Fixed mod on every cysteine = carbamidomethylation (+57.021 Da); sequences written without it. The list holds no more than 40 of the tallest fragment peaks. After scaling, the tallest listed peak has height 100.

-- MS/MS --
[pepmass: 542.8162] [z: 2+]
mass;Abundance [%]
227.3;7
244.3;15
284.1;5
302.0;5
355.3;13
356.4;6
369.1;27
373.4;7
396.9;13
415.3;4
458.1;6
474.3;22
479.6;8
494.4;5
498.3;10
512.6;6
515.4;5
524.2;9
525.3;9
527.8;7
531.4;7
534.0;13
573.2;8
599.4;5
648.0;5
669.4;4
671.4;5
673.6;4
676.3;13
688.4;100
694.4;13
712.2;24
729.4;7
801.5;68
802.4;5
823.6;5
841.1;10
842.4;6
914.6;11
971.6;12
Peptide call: LGLLDVTEPK, probability 99%
Chemical formula: C49H85N11O16; Monoisotopic mass: 1083.6176 Da; Neutral mass: 1083.618 Da; Order not fixed by the main ion series: P9-K10
Marked peaks: 688.4 is y6+; 801.5 is y7+; 474.3 is y4+; 244.3 is y2+; 355.3 is y3-H2O+; 534.0 is p-H2O++; 694.4 is b7-H2O+; 971.6 is y9+; 914.6 is y8+; 227.3 is y2-NH3+; 373.4 is y3+; 512.6 is b5+; 458.1 is y8++; 802.4 is y7+ M+1; 284.1 is b3+; 823.6 is b8-H2O+; 494.4 is b5-H2O+; 671.4 is y6-NH3+

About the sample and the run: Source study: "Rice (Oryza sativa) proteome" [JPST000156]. Sample: Oryza sativa. Sample conditions: material: undifferentiated cultured cells; extract: tryptic digest. The enzyme used for digestion was trypsin. The instrument in this experiment was LTQ Orbitrap. Expect fragment mass errors of up to 0.5 m/z.